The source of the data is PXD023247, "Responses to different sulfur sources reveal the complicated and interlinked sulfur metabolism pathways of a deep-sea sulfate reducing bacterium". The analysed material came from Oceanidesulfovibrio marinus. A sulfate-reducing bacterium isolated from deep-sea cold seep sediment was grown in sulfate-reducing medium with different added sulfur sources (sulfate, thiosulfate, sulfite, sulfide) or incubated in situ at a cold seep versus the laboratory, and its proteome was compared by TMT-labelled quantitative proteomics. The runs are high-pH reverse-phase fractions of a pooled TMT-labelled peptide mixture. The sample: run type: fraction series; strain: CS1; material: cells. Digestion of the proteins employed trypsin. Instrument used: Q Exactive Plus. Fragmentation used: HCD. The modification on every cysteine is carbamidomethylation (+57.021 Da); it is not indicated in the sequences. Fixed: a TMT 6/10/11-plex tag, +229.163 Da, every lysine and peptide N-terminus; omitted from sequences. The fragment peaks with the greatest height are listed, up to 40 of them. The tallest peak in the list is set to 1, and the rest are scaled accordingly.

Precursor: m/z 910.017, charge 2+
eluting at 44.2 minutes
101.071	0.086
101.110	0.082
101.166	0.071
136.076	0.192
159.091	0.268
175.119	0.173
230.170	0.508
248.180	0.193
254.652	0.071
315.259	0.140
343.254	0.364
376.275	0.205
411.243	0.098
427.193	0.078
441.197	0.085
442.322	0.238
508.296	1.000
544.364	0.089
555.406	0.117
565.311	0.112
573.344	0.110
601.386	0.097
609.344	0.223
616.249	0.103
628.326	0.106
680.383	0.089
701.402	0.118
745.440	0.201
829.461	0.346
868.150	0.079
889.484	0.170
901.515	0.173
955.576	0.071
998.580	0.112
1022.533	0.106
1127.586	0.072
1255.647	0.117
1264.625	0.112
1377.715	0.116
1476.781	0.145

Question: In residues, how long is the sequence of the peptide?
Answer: 14 amino acid residues.

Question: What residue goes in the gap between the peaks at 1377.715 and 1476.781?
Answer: The residue matching the gap of 99.066 is valine (V), residue mass 99.068.

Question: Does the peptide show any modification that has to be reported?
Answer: No, there is none to report.

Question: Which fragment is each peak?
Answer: y1 = 175.119; y4 = 565.311; y9 = 1022.533; y11 = 1264.625; y12 = 1377.715; y13 = 1476.781; b1 = 343.254; b2 = 442.322; b3 = 555.406; b7 = 955.576; a1 = 315.259; immonium Q = 101.071; immonium Y = 136.076; intact tag = 230.170

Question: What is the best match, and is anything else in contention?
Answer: IVLNQSAIGELNYR
P(correct): 0.99
Competing matches: none

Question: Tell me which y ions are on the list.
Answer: y1, y4, y9, y11, y12 and y13.

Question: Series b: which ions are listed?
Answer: b1, b2, b3 and b7.

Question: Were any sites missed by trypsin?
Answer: No missed cleavages.

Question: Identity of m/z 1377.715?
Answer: Ion y12 is the peak at m/z 1377.715: the last 12 residues (LNQSAIGELNYR), charge 1+.